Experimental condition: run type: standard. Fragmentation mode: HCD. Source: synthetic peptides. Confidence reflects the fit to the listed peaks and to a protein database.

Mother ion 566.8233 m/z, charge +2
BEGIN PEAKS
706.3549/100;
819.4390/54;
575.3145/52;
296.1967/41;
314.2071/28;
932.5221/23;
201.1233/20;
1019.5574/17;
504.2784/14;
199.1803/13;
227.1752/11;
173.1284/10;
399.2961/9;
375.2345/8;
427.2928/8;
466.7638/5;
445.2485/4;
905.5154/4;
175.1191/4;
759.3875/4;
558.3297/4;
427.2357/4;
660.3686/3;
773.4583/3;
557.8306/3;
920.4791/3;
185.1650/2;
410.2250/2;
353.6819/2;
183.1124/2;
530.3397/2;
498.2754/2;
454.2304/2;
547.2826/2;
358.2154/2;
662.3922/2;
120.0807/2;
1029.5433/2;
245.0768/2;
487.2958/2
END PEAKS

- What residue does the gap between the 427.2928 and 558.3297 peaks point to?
  Taking the difference yields 131.0369, in agreement with methionine (M), residue mass 131.0405.

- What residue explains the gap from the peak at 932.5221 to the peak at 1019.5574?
  The match is serine (S): gap 87.0353, residue mass 87.0320.

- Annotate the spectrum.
  * 175.1191 = y1
* 375.2345 = y3
* 504.2784 = y4
* 575.3145 = y5
* 706.3549 = y6
* 353.6819 = y6²⁺
* 819.4390 = y7
* 410.2250 = y7²⁺
* 932.5221 = y8
* 466.7638 = y8²⁺
* 1019.5574 = y9
* 201.1233 = b2
* 314.2071 = b3
* 427.2928 = b4
* 558.3297 = b5
* 183.1124 = b2-H2O
* 296.1967 = b3-H2O
* 173.1284 = a2
* 399.2961 = a4
* 530.3397 = a5
* 199.1803 = int. LL-CO
* 227.1752 = int. LL
* 358.2154 = int. LLM
* 445.2485 = int. SLLM

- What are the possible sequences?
  LSLLMAESLR - secure

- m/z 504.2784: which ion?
  The peak at m/z 504.2784 is y4: the last 4 residues (ESLR), charge 1+.

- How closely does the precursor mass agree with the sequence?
  Referenced to the computed m/z of 566.8234, the error is -0.1 ppm.

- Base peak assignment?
  m/z 706.3549 = y6; the last 6 residues (MAESLR), charge 1+.

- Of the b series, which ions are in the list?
  b2, b3, b4 and b5.